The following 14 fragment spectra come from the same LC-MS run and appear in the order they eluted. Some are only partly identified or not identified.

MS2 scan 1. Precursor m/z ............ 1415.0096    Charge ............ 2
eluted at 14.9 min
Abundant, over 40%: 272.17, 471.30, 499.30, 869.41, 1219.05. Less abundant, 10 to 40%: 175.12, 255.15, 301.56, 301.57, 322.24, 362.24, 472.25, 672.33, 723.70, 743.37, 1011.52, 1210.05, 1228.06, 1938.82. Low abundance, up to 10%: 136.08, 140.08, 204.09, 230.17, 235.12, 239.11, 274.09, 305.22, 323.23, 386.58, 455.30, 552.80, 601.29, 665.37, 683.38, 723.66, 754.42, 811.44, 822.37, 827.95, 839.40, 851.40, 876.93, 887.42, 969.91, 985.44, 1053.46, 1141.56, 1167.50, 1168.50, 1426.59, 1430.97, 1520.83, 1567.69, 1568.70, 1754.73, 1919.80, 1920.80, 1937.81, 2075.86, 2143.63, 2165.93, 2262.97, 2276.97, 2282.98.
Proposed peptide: no peptide assigned

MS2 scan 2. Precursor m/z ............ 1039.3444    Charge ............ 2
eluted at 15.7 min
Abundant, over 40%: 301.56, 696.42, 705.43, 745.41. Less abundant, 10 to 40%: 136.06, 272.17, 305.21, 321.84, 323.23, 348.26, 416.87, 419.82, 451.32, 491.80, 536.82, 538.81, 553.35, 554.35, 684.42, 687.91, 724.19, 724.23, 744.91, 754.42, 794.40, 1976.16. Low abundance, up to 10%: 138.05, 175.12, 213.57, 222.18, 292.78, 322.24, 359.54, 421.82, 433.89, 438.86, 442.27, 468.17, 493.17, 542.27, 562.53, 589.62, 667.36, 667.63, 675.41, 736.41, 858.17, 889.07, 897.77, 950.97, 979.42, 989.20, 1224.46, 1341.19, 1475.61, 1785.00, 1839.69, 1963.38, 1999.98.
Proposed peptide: no reliable match

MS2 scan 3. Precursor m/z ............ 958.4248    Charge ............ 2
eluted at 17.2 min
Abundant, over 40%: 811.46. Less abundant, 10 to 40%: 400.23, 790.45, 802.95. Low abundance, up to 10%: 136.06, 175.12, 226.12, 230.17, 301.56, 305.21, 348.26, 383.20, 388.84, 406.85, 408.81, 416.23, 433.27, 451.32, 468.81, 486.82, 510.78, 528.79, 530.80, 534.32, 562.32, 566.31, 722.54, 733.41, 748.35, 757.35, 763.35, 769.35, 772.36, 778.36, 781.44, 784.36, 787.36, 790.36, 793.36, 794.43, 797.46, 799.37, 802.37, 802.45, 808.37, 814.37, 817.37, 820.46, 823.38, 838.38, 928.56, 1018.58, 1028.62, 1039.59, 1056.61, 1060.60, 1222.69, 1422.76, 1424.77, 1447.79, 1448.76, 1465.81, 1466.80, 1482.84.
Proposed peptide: no confident match

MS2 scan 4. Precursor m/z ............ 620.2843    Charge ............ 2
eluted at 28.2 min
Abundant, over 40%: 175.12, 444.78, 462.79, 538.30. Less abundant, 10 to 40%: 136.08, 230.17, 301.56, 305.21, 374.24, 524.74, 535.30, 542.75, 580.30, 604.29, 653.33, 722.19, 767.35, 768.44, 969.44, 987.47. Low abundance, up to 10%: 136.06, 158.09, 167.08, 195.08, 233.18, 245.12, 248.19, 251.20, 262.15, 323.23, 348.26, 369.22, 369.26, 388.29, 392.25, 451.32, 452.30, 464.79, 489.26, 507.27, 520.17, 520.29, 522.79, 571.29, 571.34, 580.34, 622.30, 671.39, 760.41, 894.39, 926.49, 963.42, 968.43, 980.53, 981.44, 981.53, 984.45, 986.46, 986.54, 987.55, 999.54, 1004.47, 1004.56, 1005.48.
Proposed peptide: [+304.2071]-S[+79.9663]DDYLSR
Assignment confidence: 0.65
Alternative assignments: none found
Peak assignments: y1 = 175.12, y2 = 262.15, y4 = 538.30, y5 = 653.33, y1-NH3 = 158.09, y2-NH3 = 245.12, y4-H2O = 520.29, b2-H3PO4 = 489.26, b3-H3PO4 = 604.29, b4-H3PO4 = 767.35, parent-H3PO4^2 = 571.29, immonium Y = 136.08, tag ion = 305.21

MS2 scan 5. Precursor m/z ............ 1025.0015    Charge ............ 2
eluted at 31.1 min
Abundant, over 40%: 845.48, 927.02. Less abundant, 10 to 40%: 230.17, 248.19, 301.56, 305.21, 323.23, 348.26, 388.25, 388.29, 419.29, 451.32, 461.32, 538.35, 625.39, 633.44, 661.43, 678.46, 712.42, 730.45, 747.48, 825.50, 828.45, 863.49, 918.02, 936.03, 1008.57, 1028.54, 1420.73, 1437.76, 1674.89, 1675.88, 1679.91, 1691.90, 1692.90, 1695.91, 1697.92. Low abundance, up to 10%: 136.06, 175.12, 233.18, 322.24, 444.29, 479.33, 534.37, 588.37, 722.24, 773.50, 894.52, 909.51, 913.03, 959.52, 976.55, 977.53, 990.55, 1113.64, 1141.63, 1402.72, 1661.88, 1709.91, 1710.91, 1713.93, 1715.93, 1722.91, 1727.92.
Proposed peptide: [+304.2071]-RTVS[+79.9663]DNS[+79.9663]LSSSK[+304.2071]
Assignment confidence: 0.95
Alternative assignments: none found
Peak assignments: y1 = 451.32, y2 = 538.35, y3 = 625.39, y4 = 712.42, y5 = 825.50, b1 = 461.32, b3 = 661.43, y6-H3PO4 = 894.52, y7-H3PO4 = 1008.57, b4-H3PO4 = 730.45, b5-H3PO4 = 845.48, b6-H3PO4 = 959.52, a2 = 534.37, a3 = 633.44, tag ion = 305.21

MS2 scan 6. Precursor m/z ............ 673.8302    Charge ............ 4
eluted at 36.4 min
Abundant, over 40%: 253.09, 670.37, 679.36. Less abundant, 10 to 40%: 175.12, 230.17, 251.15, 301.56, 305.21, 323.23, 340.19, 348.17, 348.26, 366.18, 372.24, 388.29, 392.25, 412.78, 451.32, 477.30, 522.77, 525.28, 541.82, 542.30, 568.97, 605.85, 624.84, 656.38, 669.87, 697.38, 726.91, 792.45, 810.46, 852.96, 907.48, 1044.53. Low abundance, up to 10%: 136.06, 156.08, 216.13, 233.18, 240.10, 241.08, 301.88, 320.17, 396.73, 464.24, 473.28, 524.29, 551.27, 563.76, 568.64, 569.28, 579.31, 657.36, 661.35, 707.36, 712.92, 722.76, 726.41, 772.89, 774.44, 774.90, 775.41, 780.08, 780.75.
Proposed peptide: no peptide assigned

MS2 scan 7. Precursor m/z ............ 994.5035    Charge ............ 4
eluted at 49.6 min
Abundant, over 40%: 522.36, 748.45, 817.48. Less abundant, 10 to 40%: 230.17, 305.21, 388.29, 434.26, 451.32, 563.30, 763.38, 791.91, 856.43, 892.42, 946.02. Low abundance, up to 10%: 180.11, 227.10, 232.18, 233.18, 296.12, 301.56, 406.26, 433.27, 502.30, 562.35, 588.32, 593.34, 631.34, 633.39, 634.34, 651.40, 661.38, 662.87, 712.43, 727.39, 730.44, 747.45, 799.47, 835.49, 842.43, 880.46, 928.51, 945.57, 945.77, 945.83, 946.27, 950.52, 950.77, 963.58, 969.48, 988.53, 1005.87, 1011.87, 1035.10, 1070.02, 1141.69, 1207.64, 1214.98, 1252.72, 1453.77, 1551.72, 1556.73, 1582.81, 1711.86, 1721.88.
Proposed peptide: unknown

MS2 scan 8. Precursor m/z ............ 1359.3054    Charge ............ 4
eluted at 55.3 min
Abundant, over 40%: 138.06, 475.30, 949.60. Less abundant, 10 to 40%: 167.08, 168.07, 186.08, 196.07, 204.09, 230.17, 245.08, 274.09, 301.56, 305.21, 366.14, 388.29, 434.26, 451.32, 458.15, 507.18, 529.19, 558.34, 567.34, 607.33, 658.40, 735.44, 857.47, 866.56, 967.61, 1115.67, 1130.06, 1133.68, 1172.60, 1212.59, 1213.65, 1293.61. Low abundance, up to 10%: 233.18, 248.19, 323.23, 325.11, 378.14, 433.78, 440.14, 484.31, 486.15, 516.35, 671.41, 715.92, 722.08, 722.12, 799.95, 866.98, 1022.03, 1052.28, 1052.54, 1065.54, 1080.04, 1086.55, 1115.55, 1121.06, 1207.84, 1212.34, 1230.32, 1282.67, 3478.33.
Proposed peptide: unidentified

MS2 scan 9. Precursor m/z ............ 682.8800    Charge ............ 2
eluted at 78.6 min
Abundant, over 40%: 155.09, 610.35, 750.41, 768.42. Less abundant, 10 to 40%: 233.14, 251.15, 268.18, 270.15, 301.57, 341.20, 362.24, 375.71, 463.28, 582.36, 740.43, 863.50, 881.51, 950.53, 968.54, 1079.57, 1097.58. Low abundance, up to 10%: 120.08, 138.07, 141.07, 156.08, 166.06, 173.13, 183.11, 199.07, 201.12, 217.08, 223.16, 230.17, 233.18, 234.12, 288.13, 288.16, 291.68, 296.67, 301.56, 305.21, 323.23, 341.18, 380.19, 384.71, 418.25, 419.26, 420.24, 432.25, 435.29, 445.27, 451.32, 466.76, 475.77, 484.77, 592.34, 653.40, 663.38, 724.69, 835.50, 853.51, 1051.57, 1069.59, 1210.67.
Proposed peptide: [+304.2071]-GTFPEPSGLR
Assignment confidence: 0.45
Alternative assignments: none found
Peak assignments: y4 = 432.25, b1 = 362.24, b2 = 463.28, b3 = 610.35, b2-H2O = 445.27, b3-H2O = 592.34, a2 = 435.29, a3 = 582.36, immonium F = 120.08, tag ion = 305.21

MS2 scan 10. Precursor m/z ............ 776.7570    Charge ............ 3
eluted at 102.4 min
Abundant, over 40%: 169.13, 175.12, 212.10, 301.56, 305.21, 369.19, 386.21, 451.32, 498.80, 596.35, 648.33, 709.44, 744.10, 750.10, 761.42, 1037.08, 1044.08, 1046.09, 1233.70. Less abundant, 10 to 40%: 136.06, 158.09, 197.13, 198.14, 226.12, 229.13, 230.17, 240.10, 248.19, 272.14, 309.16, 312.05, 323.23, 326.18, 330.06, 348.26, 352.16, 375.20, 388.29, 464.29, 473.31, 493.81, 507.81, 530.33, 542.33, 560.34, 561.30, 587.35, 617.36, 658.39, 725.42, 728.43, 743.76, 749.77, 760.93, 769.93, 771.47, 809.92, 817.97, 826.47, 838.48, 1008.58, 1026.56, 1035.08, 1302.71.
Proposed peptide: no reliable match

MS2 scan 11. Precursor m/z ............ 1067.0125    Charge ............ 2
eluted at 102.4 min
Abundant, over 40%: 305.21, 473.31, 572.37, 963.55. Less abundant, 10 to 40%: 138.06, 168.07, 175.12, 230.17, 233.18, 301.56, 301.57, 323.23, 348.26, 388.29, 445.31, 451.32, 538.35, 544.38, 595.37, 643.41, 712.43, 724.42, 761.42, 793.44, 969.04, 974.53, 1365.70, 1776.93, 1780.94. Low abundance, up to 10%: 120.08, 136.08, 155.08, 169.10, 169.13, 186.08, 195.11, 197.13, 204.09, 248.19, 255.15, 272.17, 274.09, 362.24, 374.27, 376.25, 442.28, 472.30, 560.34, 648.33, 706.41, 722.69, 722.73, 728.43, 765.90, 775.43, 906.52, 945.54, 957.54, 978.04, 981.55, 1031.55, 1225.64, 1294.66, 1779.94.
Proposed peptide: unknown

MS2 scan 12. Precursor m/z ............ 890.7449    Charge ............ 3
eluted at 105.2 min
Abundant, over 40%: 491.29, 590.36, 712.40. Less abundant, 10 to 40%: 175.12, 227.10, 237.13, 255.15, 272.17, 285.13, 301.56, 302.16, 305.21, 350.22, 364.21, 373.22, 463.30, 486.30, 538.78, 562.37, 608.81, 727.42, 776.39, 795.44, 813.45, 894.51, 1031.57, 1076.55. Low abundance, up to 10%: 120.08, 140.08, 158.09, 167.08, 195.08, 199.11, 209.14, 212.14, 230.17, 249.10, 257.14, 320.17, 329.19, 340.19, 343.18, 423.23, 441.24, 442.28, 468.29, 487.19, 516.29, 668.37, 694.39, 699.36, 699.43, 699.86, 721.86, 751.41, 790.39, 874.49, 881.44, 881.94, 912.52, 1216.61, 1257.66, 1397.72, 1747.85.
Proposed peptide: [+304.2071]-AQQELT[+79.9663]SNVC[+58.0055]LS[+79.9663]ILNDFPR
Assignment confidence: 0.10
Alternative assignments: [+304.2071]-AQQELTS[+79.9663]NVC[+58.0055]LS[+79.9663]ILNDFPR (prob. 0.10); [+304.2071]-AQQELT[+79.9663]S[+79.9663]NVC[+58.0055]LSILNDFPR (prob. 0.05)
The site of the modification is ambiguous.
Peak assignments, taking the likeliest candidate: y1 = 175.12, y2 = 272.17, b5 = 874.49, y1-NH3 = 158.09, y2-NH3 = 255.15, b2-H2O = 486.30, b9-H3PO4 = 1257.66, immonium F = 120.08, tag ion = 305.21

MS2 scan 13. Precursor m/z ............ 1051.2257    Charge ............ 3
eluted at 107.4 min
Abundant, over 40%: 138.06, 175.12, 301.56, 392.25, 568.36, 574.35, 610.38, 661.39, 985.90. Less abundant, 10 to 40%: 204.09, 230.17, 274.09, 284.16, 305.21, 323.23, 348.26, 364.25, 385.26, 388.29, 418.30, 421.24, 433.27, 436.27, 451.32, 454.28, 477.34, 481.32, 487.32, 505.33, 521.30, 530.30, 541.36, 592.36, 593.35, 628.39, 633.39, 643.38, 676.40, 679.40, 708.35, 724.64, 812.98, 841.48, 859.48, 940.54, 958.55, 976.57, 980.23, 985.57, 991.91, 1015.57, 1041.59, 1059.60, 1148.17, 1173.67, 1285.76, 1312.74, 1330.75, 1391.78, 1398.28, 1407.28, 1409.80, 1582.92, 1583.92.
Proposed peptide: unknown

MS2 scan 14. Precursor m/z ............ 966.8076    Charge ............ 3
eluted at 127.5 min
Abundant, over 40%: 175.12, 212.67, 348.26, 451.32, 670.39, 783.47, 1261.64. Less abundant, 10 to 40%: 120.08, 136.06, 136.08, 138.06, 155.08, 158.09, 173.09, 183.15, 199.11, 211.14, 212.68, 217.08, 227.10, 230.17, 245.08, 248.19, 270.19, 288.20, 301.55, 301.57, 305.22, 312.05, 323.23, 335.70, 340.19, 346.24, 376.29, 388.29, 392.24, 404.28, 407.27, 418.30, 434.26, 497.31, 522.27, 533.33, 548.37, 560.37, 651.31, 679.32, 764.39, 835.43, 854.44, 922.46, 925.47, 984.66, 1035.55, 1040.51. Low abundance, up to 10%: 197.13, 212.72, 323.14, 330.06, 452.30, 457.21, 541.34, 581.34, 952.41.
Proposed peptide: no reliable match

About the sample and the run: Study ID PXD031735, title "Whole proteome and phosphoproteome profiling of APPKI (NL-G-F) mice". The sample was obtained from Mus musculus. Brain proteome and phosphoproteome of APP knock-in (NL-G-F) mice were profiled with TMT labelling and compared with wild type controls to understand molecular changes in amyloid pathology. Conditions of this sample: material: brain. The digestion used trypsin. MS instrument: Q Exactive HF | fragmentation: HCD.